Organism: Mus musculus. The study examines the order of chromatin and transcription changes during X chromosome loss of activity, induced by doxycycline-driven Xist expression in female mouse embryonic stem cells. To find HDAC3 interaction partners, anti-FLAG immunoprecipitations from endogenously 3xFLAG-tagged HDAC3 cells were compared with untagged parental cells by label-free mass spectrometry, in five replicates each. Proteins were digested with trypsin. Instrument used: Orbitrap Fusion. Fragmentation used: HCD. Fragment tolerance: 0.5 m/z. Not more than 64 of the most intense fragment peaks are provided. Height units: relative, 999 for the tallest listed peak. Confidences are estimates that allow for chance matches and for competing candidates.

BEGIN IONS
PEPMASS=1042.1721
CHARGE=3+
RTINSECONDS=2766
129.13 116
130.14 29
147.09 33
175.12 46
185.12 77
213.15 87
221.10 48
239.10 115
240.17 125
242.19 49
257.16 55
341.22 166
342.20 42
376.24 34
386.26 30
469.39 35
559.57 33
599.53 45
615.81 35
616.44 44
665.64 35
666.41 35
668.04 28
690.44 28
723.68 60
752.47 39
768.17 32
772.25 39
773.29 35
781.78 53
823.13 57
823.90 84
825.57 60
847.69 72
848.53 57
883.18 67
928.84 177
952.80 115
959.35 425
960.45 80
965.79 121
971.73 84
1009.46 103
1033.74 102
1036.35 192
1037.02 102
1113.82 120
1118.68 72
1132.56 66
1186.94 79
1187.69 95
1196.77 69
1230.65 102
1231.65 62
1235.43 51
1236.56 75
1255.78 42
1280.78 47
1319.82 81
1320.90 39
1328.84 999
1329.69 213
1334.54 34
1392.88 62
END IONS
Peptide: VLQKPSVFGSDSDDDETSVSESLQREAAK
Probability: 90%
Modified residues: none; Formula: C130H210N36O53; Calculated monoisotopic mass: 3123.4844 Da; Precursor error: +3.2 ppm; Cleavages seen: 12 of 28; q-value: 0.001; Species: Mus musculus; Order not shown by the fragments: P5-S6, G9-D13, E16-V19, S20-A28
Peak labels: y1-H2O 129.13, y1 147.09, a2 185.12, b2 213.15, b3 341.22, b4 469.39, b7 752.47, y14(2+) 768.17, y15(2+) 825.57, y16(2+) 883.18, y26(3+) 928.84, y27-H2O(3+) or y27-NH3(3+) 965.79, y27(3+) 971.73, y28(3+) 1009.46, precursor-H2O(3+) 1036.35, y21(2+) 1113.82, y10 1118.68, y22(2+) 1186.94, y23(2+) 1236.56, y25-H2O(2+) 1319.82, y25(2+) 1328.84, y26(2+) 1392.88